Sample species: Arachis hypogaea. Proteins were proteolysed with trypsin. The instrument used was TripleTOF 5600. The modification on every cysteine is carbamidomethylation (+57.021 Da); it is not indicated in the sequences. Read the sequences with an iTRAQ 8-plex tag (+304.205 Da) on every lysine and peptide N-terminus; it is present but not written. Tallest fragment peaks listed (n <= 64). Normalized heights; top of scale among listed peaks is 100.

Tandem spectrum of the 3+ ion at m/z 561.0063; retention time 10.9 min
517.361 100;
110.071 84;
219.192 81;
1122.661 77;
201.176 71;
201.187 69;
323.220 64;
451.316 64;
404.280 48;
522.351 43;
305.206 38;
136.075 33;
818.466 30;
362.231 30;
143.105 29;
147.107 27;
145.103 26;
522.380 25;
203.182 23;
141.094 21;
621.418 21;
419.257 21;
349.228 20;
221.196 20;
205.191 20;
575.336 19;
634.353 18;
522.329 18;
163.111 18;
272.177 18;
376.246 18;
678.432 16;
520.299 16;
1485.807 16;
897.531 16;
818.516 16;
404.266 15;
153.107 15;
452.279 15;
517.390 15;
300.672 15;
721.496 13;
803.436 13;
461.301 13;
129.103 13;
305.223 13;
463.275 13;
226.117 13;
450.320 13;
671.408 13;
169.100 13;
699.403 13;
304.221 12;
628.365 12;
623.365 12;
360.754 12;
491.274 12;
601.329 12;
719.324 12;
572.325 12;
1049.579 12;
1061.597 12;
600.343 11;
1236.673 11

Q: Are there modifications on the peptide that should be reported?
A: No, none to report.

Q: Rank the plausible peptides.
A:
1) VIPAGSSSGVAK: 0.99

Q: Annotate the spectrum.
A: 451.316 = y1, 522.351 = y2, 621.418 = y3, 678.432 = y4, 404.280 = b1, 517.361 = b2, 1049.579 = y9-H2O